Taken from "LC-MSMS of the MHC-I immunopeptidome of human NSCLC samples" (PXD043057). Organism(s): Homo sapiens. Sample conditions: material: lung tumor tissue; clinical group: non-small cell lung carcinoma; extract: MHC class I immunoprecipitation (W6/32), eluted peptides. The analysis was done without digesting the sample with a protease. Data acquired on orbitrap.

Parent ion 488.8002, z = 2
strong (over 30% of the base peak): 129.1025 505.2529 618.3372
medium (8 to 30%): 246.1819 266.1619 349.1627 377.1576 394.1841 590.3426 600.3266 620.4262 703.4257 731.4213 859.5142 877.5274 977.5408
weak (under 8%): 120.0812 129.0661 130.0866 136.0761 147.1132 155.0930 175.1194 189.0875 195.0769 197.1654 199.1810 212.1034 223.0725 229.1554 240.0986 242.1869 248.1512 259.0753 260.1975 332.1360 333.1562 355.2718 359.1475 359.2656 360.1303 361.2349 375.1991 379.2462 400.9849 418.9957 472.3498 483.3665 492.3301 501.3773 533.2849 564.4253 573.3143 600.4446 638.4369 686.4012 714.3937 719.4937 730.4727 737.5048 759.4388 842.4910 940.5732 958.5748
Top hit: [Gln->pyro-Glu]-QQHKLLKV - 0.99
Cleavages seen: 6 of 7
Observed mass: 975.586 Da
Residues whose order the peaks leave open: Q1-Q2
What each peak is: 212.1034 is a2 | 223.0725 is b2-NH3 | 229.1554 is y2-NH3 | 240.0986 is b2 | 242.1869 is int KL | 246.1819 is y2 | 266.1619 is int HK | 349.1627 is a3 | 355.2718 is int KLL | 359.1475 is b3-H2O | 359.2656 is y3 | 360.1303 is b3-NH3 | 377.1576 is b3 | 379.2462 is int HKL | 472.3498 is y4 | 483.3665 is int KLLK | 492.3301 is int HKLL | 505.2529 is b4 | 590.3426 is a5 | 600.3266 is b5-H2O | 600.4446 is y5 | 618.3372 is b5 | 703.4257 is a6 | 714.3937 is b6-NH3 | 731.4213 is b6 | 737.5048 is y6 | 842.4910 is b7-NH3 | 859.5142 is b7